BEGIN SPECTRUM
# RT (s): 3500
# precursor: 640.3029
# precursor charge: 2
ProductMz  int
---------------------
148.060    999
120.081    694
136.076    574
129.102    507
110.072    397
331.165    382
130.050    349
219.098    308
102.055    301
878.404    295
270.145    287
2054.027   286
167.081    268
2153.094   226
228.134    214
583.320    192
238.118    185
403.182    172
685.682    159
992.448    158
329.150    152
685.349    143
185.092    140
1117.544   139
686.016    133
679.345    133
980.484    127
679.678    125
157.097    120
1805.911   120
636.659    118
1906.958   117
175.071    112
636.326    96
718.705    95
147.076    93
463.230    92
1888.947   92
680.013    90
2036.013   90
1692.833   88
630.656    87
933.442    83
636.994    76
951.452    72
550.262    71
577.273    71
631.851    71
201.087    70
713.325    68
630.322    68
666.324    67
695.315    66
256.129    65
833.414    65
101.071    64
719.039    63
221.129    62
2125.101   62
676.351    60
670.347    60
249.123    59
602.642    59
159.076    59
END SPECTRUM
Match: SSINPDHLSYF
Confidence in the match: 99%
Not ruled out: none
Modified residues: none; Molecular formula: C58H82N14O19; Calculated monoisotopic mass: 1278.5881 Da; Precursor mass error: +2.5 ppm; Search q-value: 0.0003; Protein's organism: Homo sapiens
Peak labels: 120.08: imm(F); 136.08: imm(Y); 110.07: imm(H); 878.40: y7; 270.15: b3-H2O; 992.45: y8; 329.15: y2; 175.07: b2; 147.08: a2; 463.23: internal PDHL; 933.44: b9-H2O; 951.45: b9; 550.26: internal PDHLS; 713.33: internal PDHLSY; 666.32: y5
Probably mixed in: LPRTDYSFHKFHYLTFVPSAE (4+), giving 148.06: y1; 219.10: y2; 403.18: y4; 583.32: b5; 833.41: b7; 980.48: b8; 1117.54: b9; 1692.83: b13; 1805.91: b14; 1906.96: b15; 2054.03: b16; 2153.09: b17

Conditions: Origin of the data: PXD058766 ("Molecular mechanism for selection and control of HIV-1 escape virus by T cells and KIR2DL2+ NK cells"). The study's record names Homo sapiens and Human immunodeficiency virus 1. Recorded for this sample: strain: CD4.221-C*12:02; material: B lymphoblastoid cells; treatment: HIV-1 NL4-3 PolV472A infection; genotype: virus Pol V472A mutant; time: 3 days post infection; extract: HLA class I peptides (W6/32 immunoprecipitation); fraction: even fraction pool. Measurement was carried out with no protease digestion. Data acquired on Q Exactive HF.